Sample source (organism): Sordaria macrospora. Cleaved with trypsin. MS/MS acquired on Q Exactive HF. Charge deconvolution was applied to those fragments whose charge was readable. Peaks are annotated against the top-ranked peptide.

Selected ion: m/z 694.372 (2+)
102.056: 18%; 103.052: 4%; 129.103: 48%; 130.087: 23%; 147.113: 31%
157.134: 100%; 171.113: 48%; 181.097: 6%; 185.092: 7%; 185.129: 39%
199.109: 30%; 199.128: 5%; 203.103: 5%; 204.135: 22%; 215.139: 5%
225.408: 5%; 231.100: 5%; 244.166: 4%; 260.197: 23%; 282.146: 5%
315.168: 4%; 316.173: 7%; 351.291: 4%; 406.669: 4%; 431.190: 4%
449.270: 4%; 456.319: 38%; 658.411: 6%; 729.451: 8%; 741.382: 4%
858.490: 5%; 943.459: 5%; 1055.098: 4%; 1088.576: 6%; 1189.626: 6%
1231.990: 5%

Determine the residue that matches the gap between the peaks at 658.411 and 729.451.
Observed 71.040, residue mass 71.037, matched to alanine (A).

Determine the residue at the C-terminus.
That is lysine (K).

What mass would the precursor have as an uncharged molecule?
It is 1386.729 Da, since (m/z − 1.00728) × 2 gives that value.

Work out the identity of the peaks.
147.113 y1 +K; 260.197 y2 +L; 456.319 y4 +PV; 658.411 y6 +TT; 729.451 y7 +A; 858.490 y8 +E; 1088.576 y10 +TE; 1189.626 y11 +T; 199.109 b2 +TP; 129.103 y1-H2O; 130.087 y1-NH3; 181.097 b2-H2O; 282.146 b3-H2O; 171.113 a2; 185.092 int TT-H2O; 203.103 int TT; 231.100 int TE; 102.056 Imm-E

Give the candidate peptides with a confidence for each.
TPTTEEATTPVLK [99%]

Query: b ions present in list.
b2.

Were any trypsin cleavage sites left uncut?
None were missed.

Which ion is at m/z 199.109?
Peak at m/z 199.109, assigned b2: the first 2 residues (TP), charge 1+.